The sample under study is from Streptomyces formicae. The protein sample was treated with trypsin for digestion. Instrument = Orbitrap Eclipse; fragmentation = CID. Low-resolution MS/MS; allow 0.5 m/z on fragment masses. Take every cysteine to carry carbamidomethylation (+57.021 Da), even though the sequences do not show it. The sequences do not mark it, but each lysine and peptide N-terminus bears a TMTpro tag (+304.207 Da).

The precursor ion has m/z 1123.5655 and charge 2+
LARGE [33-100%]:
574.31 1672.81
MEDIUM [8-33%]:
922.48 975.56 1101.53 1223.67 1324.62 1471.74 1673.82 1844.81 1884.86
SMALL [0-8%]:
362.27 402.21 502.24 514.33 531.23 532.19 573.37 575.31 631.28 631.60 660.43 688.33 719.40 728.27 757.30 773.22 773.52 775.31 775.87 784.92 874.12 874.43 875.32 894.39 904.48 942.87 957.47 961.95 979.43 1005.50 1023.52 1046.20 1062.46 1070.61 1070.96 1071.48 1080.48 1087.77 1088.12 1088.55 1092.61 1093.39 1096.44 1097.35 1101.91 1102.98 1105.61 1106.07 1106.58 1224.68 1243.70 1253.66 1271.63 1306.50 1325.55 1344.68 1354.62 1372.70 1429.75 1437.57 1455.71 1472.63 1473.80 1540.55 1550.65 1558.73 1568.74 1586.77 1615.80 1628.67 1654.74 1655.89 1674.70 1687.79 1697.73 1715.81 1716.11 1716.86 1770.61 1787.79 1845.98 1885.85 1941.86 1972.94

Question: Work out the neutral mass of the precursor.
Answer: 2245.116 Da, calculated as (m/z − 1.00728) × 2.

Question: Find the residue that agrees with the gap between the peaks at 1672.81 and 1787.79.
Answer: The separation is 114.98, consistent with aspartate (D) at residue mass 115.03.

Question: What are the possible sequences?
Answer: GPDGGSFTTFTTLEEGAVR - almost certain

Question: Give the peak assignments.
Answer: 362.27 (b1), 402.21 (y4), 531.23 (y5), 532.19 (y5 isotope), 574.31 (b3), 575.31 (b3 isotope), 688.33 (b5), 775.31 (b6), 874.43 (y8), 875.32 (y8 isotope), 904.48 (b7-H2O), 922.48 (b7), 942.87 (y18++), 975.56 (y9), 1005.50 (b8-H2O), 1023.52 (b8), 1105.61 (y10-NH3), 1223.67 (y11), 1224.68 (y11 isotope), 1243.70 (a10), 1253.66 (b10-H2O), 1271.63 (b10), 1324.62 (y12), 1325.55 (y12 isotope), 1354.62 (b11-H2O), 1372.70 (b11), 1455.71 (b12-H2O), 1471.74 (y13), 1472.63 (y13 isotope), 1558.73 (y14), 1568.74 (b13-H2O), 1586.77 (b13), 1615.80 (y15), 1654.74 (y16-H2O), 1655.89 (y16-H2O isotope), 1672.81 (y16), 1673.82 (y16 isotope), 1697.73 (b14-H2O), 1715.81 (b14), 1787.79 (y17), 1844.81 (b15), 1845.98 (b15 isotope), 1884.86 (y18), 1885.85 (y18 isotope), 1972.94 (b17)

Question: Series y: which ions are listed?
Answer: y4, y5, y8, y9, y11, y12, y13, y14, y15, y16, y17 and y18.

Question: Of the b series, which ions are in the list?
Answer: b1, b3, b5, b6, b7, b8, b10, b11, b13, b14, b15 and b17.